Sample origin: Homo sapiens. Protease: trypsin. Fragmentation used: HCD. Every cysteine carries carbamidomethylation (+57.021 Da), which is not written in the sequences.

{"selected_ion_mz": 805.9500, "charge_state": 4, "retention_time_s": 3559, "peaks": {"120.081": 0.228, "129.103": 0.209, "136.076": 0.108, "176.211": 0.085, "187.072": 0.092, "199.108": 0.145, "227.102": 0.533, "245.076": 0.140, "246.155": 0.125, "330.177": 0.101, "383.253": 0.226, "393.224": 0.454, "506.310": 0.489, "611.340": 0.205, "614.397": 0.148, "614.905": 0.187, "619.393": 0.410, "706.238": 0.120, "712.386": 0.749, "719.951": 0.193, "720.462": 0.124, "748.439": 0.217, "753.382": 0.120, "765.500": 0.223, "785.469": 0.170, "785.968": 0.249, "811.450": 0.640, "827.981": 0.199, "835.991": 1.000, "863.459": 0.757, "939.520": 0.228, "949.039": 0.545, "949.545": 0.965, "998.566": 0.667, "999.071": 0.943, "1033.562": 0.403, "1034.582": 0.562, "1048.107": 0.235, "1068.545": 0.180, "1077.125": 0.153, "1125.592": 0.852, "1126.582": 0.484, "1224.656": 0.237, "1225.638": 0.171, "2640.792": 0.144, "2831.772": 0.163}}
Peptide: KVVGKFSIRLVPNMTPEVVGEQVTSYLTK selected as M+1
Confidence: 0.90
Close rivals: none in contention
Chemical formula: C146H243N37O42S
Calculated mass: 3218.7737 Da
Intensity explained: 61%
Protein: Cytosolic non-specific dipeptidase (CNDP2, Q96KP4)
Observed mass: 3219.771 Da (M+1 peak)
Residues the ladder does not order: K1-V11, P12-N13, P16-E17, S25-K29
Labelled peaks: y5 611.340 | y6 712.386 | y7 811.450 | y8 939.520 | y9 1068.545 | y10 1125.592 | y11 1224.656 | b11 2+ 614.397 | b13 2+ 719.951 | b14 2+ 785.469 | b15 2+ 835.991 | b17 2+ 949.039 | b18 2+ 998.566 | b19 2+ 1048.107 | y1-H2O 129.103 | internal-GE 187.072 | internal-TP 199.108 | internal-PE 227.102 | Imm-F 120.081 | Imm-Y 136.076 | b14 2+ M+1 785.968 | b17 2+ M+1 949.545 | b18 2+ M+1 999.071